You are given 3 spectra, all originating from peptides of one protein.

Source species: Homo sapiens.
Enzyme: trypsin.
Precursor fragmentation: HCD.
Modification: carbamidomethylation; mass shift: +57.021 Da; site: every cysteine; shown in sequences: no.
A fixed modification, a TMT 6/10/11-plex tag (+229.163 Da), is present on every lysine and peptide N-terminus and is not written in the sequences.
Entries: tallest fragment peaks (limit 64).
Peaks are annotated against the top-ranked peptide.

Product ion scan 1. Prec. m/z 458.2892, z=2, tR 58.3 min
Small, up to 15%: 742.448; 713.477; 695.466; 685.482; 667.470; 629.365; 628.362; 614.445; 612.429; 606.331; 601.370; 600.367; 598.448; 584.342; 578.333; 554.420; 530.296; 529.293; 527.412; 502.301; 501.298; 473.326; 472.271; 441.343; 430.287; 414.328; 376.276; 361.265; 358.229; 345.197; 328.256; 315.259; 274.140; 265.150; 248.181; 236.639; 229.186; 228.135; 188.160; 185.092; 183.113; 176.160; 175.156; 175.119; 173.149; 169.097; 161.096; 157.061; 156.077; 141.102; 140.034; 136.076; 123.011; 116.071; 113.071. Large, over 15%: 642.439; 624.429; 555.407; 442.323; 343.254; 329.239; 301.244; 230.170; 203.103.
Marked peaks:
- 203.103: y2 +PS
- 274.140: y3 +A
- 329.239: b1 +V
- 442.323: b2 +I
- 555.407: b3 +I
- 642.439: b4 +S
- 713.477: b5 +A
- 185.092: y2-18
- 624.429: b4-18
- 695.466: b5-18
- 301.244: a1
- 414.328: a2
- 527.412: a3
- 614.445: a4
- 685.482: a5
- 141.102: internal AP-28
- 169.097: internal AP
- 230.170: cleaved tag
First choice: VIISAPS
Probability: 90%
Alternatives: none close

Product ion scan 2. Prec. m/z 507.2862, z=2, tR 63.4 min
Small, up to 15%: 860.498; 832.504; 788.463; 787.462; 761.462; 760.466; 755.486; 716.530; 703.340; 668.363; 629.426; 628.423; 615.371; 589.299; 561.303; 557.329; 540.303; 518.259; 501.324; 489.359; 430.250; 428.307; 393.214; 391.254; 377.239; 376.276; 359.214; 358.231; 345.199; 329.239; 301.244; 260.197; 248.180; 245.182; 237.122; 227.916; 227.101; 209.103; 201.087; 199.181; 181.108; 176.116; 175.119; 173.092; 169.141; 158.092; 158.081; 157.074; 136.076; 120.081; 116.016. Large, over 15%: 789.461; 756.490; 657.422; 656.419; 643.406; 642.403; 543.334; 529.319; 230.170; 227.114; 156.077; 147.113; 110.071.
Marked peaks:
- 156.077: y1 +H
- 227.114: y2 +A
- 329.239: b1 +V
- 428.307: b2 +V
- 543.334: b3 +D
- 656.419: b4 +L
- 787.462: b5 +M
- 209.103: y2-18
- 301.244: a1
- 628.423: a4
- 110.071: immonium H
- 230.170: cleaved tag
First choice: VVDLMAH
Probability: 95%
Alternatives: none close

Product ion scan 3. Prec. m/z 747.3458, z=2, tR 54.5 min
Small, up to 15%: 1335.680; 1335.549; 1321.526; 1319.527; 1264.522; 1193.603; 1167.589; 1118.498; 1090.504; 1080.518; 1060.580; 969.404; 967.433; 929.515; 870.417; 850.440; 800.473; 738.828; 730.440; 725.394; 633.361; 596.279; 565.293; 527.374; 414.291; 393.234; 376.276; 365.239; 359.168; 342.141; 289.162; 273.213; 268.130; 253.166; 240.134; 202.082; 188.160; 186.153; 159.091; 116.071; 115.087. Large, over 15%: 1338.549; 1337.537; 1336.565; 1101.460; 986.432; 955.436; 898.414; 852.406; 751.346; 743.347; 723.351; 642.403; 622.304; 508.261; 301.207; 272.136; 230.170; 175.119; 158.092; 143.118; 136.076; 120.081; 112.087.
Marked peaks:
- 175.119: y1 +R
- 289.162: y2 +N
- 596.279: y5 +GYS
- 743.347: y6 +F
- 986.432: y8 +NE
- 1101.460: y9 +D
- 393.234: b1 +Y
- 508.261: b2 +D
- 622.304: b3 +N
- 751.346: b4 +E
- 898.414: b5 +F
- 955.436: b6 +G
- 1118.498: b7 +Y
- 158.092: y1-17
- 272.136: y2-17
- 359.168: y3-17
- 969.404: y8-17
- 365.239: a1
- 723.351: a4
- 870.417: a5
- 1090.504: a7
- 738.828: p-17(2+)
- 202.082: internal SN
- 112.087: immonium R-17
- 120.081: immonium F
- 136.076: immonium Y
- 230.170: cleaved tag
First choice: YDNEFGYSNR
Probability: 99%
Alternatives: none close

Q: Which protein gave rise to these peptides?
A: Glyceraldehyde-3-phosphate dehydrogenase (GAPDH, P04406).

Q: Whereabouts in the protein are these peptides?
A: VIISAPS (119-125), YDNEFGYSNR (314-323), VVDLMAH (324-330).

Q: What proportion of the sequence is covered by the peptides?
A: Coverage = 24/335 residues = 7%.